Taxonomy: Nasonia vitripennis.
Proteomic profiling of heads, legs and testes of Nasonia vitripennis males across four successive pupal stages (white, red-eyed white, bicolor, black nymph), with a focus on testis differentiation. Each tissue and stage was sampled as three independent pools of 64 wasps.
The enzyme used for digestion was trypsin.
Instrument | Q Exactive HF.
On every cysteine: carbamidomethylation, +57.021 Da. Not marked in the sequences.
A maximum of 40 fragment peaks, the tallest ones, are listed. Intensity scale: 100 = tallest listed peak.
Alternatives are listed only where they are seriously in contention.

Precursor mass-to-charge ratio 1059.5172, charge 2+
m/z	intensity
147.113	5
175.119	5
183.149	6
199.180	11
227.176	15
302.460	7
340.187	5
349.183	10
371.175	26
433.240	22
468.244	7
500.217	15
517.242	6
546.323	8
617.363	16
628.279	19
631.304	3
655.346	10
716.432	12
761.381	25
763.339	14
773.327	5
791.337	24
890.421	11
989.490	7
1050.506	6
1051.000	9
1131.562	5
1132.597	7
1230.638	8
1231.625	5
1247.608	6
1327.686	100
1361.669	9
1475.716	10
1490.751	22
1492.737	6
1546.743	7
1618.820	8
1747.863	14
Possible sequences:
1) CPIEQYPGIAVEPVTDSSR (high)
Mods: only the fixed ones | Bond coverage: 10 of 18 | From protein: NECAP PHear domain-containing protein (A0A7M7QHG1) | Species: Nasonia vitripennis | Observed mass: 2117.020 Da | Stretches of unproven order: C1-I3, G8-A10, P13-D16
Ions assigned: 175.119 y1, 340.187 internal-PIE, 349.183 y3, 371.175 b3, 468.244 internal-PIEQ, 500.217 b4, 628.279 b5, 655.346 y13-H2O++, 761.381 y7, 773.327 b6-H2O, 791.337 b6, 890.421 y8, 989.490 y9, 1050.506 precursor-H2O++, 1051.000 precursor-NH3++, 1230.638 y12, 1327.686 y13, 1490.751 y14, 1618.820 y15, 1747.863 y16
Further peaks fit a co-eluting peptide: LLVDEANNDDNSVVALSQAK (2+, m/z 1058.03): 147.113 y1, 227.176 b2, 433.240 y4, 546.323 y5, 617.363 y6, 716.432 y7